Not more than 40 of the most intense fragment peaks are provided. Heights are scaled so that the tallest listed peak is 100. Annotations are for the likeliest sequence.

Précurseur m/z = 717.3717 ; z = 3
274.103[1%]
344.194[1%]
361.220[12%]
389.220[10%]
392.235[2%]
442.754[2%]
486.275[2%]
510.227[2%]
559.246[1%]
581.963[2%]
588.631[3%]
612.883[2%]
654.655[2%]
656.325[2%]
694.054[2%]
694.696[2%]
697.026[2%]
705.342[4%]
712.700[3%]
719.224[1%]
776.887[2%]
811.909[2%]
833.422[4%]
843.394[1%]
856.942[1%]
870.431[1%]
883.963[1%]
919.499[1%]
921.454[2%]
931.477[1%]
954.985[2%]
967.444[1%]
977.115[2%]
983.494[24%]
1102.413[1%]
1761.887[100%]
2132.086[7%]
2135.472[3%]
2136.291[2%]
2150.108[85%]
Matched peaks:
1761.887  y15
954.985  y16++
983.494  y17++
389.220  b4
486.275  b5
442.754  b8++
2150.108  precursor
274.103  internal-TDG
Putative peptide: ALGFPLERPK(lac)SMSTDGLMK
Match probability: 0.20
Runners-up: ALGFPLERPKSMSTDGLMK(lac) (prob. 0.15); none of these (prob. 0.65)
The doubt is over which residue is modified.
Measured neutral mass: 2149.093 Da

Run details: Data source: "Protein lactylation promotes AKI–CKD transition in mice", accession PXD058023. The sample is from Mus musculus. Recorded for this sample: material: kidney. Digestion of the proteins employed trypsin. These spectra were measured on timsTOF Pro. Processing: isotope clusters collapsed and converted to charge 1; other peaks left as measured.